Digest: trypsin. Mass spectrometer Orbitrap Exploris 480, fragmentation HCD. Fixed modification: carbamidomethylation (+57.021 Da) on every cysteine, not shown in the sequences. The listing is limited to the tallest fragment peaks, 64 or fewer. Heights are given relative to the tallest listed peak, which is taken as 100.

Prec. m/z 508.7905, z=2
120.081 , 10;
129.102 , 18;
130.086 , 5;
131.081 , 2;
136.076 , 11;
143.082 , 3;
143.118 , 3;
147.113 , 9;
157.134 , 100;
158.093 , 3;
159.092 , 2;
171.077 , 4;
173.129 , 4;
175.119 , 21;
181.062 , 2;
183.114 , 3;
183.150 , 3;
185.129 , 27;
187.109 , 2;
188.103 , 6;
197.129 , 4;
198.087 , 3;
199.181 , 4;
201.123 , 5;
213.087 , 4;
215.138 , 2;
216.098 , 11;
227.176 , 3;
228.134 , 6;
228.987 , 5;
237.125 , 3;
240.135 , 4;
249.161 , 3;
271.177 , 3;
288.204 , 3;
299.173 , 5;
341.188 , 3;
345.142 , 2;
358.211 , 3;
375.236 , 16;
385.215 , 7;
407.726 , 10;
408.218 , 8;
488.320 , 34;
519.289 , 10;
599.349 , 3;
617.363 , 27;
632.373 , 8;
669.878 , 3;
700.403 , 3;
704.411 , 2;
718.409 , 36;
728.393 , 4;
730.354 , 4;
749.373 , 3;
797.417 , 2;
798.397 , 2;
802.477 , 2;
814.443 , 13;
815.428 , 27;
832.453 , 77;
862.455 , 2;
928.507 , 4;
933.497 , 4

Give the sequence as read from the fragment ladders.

A precursor at m/z 508.7905 with charge 2+ means a neutral mass of 1015.566 Da.

The y ladder begins at 19.018 (water plus a proton) and is read from the C-terminus:
y1 175.119: +156.101 = R
y2 288.204: +113.085 = L/I
y3 375.236: +87.032 = S
y4 488.320: +113.084 = L/I
y5 617.363: +129.043 = E
y6 718.409: +101.046 = T
y7 832.453: +114.044 = N
Delta mass, final y ion to intact peptide (MH+): 184.12 = possibly A + L/I

b ions: N-terminus first, starting mass one proton (1.007):
b2 185.129: +184.122 = possibly A + L/I
b3 299.173: +114.044 = N

From these steps alone: <gap 184.122>NTELSLR. Leu and Ile weigh the same, so both are written L.

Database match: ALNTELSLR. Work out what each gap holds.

184.122 = AL (calculated 184.121)
Total: 1015.566 Da calculated, 1015.566 Da from the precursor.

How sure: 0.99
Annotation:
- a2, 157.134
- y1-NH3, 158.093
- int(LS-CO), 173.129
- y1, 175.119
- int(LS-H2O), 183.114
- b2, 185.129
- int(NT-CO), 188.103
- int(NT-H2O), 198.087
- int(LS), 201.123
- int(NT), 216.098
- int(LN), 228.134
- a3, 271.177
- y2, 288.204
- b3, 299.173
- int(NTE), 345.142
- y3-NH3, 358.211
- y3, 375.236
- y7-H2O 2+, 407.726
- y7-NH3 2+, 408.218
- y4, 488.320
- y5-H2O, 599.349
- y5, 617.363
- y6-H2O, 700.403
- y6, 718.409
- y7-H2O, 814.443
- y7-NH3, 815.428
- y7, 832.453
- y8-NH3, 928.507